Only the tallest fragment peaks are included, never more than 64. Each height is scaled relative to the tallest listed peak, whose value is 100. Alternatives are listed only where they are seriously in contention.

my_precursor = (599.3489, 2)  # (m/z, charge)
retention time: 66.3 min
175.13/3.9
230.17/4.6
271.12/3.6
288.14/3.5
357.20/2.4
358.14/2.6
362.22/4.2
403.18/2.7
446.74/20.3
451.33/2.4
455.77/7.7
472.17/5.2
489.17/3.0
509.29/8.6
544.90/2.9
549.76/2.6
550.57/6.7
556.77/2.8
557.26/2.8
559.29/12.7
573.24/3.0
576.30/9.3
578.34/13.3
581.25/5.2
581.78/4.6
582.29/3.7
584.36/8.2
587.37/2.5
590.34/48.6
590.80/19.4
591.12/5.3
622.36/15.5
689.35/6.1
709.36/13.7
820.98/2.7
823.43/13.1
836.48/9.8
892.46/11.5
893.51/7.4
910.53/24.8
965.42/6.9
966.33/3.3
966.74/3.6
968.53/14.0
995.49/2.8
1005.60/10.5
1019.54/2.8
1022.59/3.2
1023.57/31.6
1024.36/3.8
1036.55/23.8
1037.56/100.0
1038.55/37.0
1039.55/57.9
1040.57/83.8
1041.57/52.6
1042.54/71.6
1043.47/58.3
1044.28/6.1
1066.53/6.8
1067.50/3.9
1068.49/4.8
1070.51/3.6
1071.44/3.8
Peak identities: y1 = 175.13 | y2-NH3 = 271.12 | y2 = 288.14 | y3-H2O = 357.20 | y3-NH3 = 358.14 | b1 = 362.22 | y4-NH3 = 472.17 | y4 = 489.17 | b2 = 509.29 | y5-NH3 = 559.29 | y5 = 576.30 | precursor-H2O 2+ = 590.34 | b3 = 622.36 | y6 = 689.35 | b4 = 709.36 | b5 = 823.43 | y7 = 836.48 | b6-H2O = 892.46 | b6 = 910.53 | b7-H2O = 1005.60 | b7 = 1023.57
Peptide candidates:
* [TMTpro]-GFLSNSIR, high
Bond coverage: 7 of 7 | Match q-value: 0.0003 | Species: Streptomyces formicae | Order not shown by the fragments: none

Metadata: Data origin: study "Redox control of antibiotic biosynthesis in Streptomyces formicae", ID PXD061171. Species: Streptomyces formicae. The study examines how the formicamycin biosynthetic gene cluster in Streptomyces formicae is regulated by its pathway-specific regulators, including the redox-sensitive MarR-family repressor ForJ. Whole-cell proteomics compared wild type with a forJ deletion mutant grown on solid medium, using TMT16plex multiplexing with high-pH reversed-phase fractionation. Recorded for this sample: material: whole-cell biomass; medium: SFM agar; time: 5 days growth. Proteins were cut into peptides with trypsin. Tandem mass spectra were obtained on Orbitrap Eclipse by means of CID fragmentation. The fragment scans are low resolution (about ±0.5 m/z).